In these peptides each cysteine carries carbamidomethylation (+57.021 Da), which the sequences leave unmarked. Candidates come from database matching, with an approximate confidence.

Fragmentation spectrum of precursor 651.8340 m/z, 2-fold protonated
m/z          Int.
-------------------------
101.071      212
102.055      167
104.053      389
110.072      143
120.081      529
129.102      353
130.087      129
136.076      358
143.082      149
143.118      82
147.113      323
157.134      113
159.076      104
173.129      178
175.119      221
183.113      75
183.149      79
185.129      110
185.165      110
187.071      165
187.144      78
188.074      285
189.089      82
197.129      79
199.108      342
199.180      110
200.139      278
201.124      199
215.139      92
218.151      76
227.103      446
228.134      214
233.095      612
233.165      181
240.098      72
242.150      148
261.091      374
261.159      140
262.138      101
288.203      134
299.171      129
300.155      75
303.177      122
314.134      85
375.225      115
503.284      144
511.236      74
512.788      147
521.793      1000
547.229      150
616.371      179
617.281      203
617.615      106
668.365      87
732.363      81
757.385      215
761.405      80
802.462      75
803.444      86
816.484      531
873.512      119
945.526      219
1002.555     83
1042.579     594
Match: MEPESLLQLDK
Estimated confidence: confident
PTMs: none | Chemical formula: C56H95N13O20S | Theoretical neutral mass: 1301.6537 Da | Error: -0.2 ppm | Bonds covered: 8 of 10 | From protein: threonine--tRNA ligase (GL50803_0013998, A8BSG2) | Organism: Giardia intestinalis | Order not fixed by the main ion series: M1-E2, S5-L6
Fragment matches: 147.113 y1 | 262.138 y2 | 375.225 y3 | 503.284 y4 | 616.371 y5 | 816.484 y7 | 945.526 y8 | 1042.579 y9 | 521.793 y9++ | 261.091 b2 | 129.102 y1-H2O | 130.087 y1-NH3 | 512.788 y9-H2O++ | 233.095 a2 | 314.134 PES internal | 668.365 PESLLQ internal | 101.071 imm(Q) | 102.055 imm(E) | 104.053 imm(M)

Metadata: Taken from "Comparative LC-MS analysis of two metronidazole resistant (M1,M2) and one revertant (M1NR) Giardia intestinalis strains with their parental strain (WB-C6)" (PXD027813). The sample was prepared from Giardia lamblia ATCC 50803. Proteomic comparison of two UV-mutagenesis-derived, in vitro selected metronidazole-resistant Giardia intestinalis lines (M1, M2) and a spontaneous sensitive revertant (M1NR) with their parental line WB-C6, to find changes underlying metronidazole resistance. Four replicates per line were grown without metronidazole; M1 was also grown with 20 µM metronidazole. Conditions of this sample: material: trophozoite cells; medium: TYI-S-33; strain: WB-C6; genotype: parental, metronidazole sensitive. Digestion of the proteins employed trypsin. The mass spectrometer used was Q Exactive Plus, with HCD as the fragmentation method.